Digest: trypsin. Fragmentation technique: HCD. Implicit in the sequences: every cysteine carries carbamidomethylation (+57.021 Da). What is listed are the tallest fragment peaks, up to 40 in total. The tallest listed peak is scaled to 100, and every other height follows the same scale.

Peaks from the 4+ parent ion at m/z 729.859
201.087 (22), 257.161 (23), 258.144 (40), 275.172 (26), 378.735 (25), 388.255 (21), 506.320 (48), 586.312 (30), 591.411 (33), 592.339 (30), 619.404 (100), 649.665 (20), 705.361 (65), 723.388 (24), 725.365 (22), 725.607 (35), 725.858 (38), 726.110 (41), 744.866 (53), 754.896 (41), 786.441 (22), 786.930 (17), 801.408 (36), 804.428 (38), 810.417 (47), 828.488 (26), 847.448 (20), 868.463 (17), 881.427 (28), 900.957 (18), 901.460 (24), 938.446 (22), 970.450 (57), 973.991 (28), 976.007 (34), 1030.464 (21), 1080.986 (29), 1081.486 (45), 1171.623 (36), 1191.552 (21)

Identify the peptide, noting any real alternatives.
RHVLIHTGERPFQCSQCSMGFIQK
Confidence: very strong

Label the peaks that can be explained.
y2-H2O 257.161
y2-NH3 258.144
y2 275.172
b6++ 378.735
y3 388.255
b4 506.320
a5 591.411
y5 592.339
b5 619.404
b16+++ 649.665
y6 723.388
precursor-H2O++++ 725.365
precursor-NH3++++ 725.607
precursor-NH3++++ M+1 725.858
precursor-NH3++++ M+2 726.110
y7 810.417
b22+++ 881.427
b15-H2O++ 900.957
b15-H2O++ M+1 901.460
y8 970.450
b16++ 973.991
y17++ 1030.464
y18++ 1080.986
y9-NH3 1081.486
b20++ 1191.552

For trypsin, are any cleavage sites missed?
The sequence shows 1: after R1.

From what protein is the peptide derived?
Zinc finger protein 281 (ZNF281, Q9Y2X9), residues 278 to 301.

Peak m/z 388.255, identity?
You are looking at y3 at m/z 388.255, which corresponds to the last 3 residues (IQK), charge 1+.